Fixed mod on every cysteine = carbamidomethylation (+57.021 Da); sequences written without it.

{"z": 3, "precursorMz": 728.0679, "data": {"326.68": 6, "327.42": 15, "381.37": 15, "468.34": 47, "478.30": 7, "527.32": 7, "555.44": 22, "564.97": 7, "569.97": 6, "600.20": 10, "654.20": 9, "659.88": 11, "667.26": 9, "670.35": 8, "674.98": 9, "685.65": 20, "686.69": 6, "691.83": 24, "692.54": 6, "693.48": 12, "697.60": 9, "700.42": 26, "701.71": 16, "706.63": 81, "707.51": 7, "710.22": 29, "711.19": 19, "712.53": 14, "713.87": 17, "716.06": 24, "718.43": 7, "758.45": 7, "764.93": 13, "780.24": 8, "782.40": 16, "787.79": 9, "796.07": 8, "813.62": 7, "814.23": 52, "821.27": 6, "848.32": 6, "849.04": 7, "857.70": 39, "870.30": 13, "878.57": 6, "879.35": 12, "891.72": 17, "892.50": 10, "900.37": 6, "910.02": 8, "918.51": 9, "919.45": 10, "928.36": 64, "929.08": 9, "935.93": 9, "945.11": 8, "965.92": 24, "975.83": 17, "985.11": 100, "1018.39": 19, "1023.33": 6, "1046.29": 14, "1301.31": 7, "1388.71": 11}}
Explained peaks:
| m/z | ion |
|---|---|
| 381.37 | y(3) +FSK |
| 468.34 | y(4) +S |
| 555.44 | y(5) +S |
| 782.40 | y(8) +GAV |
| 758.45 | y(15) 2+ |
| 928.36 | y(19) 2+ |
| 985.11 | y(20) 2+ +L |
| 327.42 | b(3) +NVL |
| 764.93 | b(16) 2+ |
| 814.23 | b(17) 2+ +V |
| 857.70 | b(18) 2+ +S |
| 918.51 | b(10)-H2O |
| 849.04 | b(18)-H2O 2+ |
Rank 1: NVLPGSVLVGSITYGAVSSFSK (99%)
Modifications: none
Formula: C99H160N24O31
Theoretical neutral mass: 2181.1681 Da
Precursor error: +6.3 ppm
Share of listed intensity explained: 38%

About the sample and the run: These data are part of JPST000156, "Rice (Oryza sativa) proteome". Sample from Oryza sativa. Sample details: material: undifferentiated cultured cells; extract: tryptic digest; fraction: IEF fraction 5. Proteins were cut into peptides with trypsin. The instrument in this experiment was LTQ Orbitrap. Fragment masses are of low resolution, good to about 0.5 m/z.